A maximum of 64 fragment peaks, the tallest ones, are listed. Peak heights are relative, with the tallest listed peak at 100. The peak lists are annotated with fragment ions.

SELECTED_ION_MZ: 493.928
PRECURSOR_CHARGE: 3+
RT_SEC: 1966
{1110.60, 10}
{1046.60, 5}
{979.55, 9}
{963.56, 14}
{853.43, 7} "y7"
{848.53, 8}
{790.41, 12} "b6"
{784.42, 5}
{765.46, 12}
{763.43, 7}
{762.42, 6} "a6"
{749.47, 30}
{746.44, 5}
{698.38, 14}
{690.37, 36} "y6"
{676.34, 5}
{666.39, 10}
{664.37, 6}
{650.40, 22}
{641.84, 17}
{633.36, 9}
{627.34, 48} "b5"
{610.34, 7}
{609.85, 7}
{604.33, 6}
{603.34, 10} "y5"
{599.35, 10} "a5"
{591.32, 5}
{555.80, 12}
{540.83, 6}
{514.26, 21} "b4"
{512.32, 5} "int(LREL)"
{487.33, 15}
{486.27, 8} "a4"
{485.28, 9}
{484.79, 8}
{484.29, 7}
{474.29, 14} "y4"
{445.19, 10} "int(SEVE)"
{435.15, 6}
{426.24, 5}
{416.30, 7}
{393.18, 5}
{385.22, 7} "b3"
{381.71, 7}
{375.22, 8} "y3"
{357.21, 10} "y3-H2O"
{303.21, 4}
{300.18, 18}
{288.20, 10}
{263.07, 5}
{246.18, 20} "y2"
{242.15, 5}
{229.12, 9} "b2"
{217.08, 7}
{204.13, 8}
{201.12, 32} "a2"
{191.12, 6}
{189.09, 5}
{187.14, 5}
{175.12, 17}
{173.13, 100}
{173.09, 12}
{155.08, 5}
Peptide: DLRELYSEVEVK - secure
Chemical formula: C65H106N16O23; Theoretical neutral mass: 1478.7617 Da; Intensity explained: 35%; Backbone bonds with an ion: 9 of 11; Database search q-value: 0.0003; Observed mass: 1478.762 Da

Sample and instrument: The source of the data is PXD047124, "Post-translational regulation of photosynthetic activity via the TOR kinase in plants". This one is from Nicotiana benthamiana. Recorded for this sample: material: leaf; treatment: vehicle (DMSO). The protease here was trypsin. Measured on Q Exactive (HCD).